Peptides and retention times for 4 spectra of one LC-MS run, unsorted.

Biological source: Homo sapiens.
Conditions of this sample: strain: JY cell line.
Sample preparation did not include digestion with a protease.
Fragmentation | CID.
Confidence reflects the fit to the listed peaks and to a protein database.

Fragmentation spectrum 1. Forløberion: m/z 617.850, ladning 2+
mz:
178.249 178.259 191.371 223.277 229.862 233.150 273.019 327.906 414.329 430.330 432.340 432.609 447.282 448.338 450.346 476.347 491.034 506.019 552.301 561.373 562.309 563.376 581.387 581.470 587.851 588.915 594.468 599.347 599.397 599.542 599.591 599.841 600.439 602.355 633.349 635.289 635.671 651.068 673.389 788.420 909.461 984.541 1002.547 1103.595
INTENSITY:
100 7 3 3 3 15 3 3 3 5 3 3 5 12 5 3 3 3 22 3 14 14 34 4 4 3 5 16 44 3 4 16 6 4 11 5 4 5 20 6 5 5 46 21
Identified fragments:
233.15,y2 +TL
447.28,y4 +TI
562.31,y5 +D
633.35,y6 +A
909.46,y8 +FE
602.36,b5
673.39,b6 +A
788.42,b7 +D
1002.55,b9 +TI
1103.60,b10 +T
984.54,b9-H2O
Call: VLLFEADTITL
Conf.: 99%
Other possibilities: none found
Recorded at 94.1 min

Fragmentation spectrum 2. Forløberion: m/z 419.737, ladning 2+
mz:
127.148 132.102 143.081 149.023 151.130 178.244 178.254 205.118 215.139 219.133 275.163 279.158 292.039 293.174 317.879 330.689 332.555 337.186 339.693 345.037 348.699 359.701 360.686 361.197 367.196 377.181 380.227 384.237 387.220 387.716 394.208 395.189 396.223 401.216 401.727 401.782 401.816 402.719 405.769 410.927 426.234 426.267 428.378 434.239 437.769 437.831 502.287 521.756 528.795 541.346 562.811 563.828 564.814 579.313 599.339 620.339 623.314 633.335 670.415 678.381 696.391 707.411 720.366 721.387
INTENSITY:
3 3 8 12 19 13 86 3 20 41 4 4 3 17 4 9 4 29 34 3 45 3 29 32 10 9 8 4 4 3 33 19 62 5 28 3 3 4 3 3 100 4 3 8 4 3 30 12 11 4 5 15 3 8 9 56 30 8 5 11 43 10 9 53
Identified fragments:
219.13,y2 +TV
502.29,y5 +PSV
599.34,y6 +P
696.39,y7 +P
143.08,b2 +AA
337.19,b4 +PP
434.24,b5 +P
620.34,b7 +SV
721.39,b8 +T
387.22,y4-H2O
678.38,y7-H2O
579.31,internal PPPSVT
Call: AAPPPSVTV
Conf.: 99%
Other possibilities: none found
Recorded at 41.1 min

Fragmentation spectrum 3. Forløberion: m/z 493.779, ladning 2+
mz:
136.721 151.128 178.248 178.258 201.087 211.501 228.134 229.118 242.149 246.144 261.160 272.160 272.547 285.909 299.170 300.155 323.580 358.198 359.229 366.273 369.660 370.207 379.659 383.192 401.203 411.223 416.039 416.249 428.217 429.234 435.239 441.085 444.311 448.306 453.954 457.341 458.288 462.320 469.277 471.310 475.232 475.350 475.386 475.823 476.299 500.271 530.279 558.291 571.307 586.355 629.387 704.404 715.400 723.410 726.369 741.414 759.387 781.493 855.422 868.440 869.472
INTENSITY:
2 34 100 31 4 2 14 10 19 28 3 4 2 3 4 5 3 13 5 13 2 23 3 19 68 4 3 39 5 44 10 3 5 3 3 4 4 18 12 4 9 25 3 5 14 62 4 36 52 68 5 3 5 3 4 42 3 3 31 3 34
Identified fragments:
246.14,y2 +QV
359.23,y3 +L
416.25,y4 +G
586.36,y6 +VA
715.40,y7 +E
272.16,b3 +SLA
401.20,b4 +E
500.27,b5 +V
571.31,b6 +A
741.41,b8 +GL
869.47,b9 +Q
228.13,y2-H2O
229.12,y2-NH3
383.19,b4-H2O
723.41,b8-H2O
201.09,internal AE
242.15,internal LQ
299.17,internal GLQ
300.16,internal AEV
370.21,internal AGLQ
Call: SLAEVAGLQV
Conf.: 99%
Other possibilities: none found
Probably co-isolated: FLPEAPAEL, charge 2, m/z 493.76; its peaks: b2 261.16, y4 429.23, b5 558.29, y7 726.37, b8 855.42
Recorded at 68.5 min

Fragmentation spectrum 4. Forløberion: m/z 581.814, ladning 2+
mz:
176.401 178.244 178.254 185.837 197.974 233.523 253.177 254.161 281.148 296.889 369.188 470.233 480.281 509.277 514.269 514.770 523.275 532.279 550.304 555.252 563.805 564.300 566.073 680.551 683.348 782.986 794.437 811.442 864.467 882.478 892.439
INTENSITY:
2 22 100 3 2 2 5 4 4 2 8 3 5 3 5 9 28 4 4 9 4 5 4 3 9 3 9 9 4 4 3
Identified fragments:
281.15,y2 +YV
480.28,y4 +KA
794.44,y7 +GEK
254.16,b2 +RP
369.19,b3 +D
555.25,b5 +GE
683.35,b6 +K
811.44,b7 +K
882.48,b8 +A
523.28,b9++ +Y
892.44,y8-NH3
864.47,b8-H2O
514.27,b9-H2O++
Call: RPDGEKKAYV
Conf.: 99%
Other possibilities: none found
Recorded at 13.8 min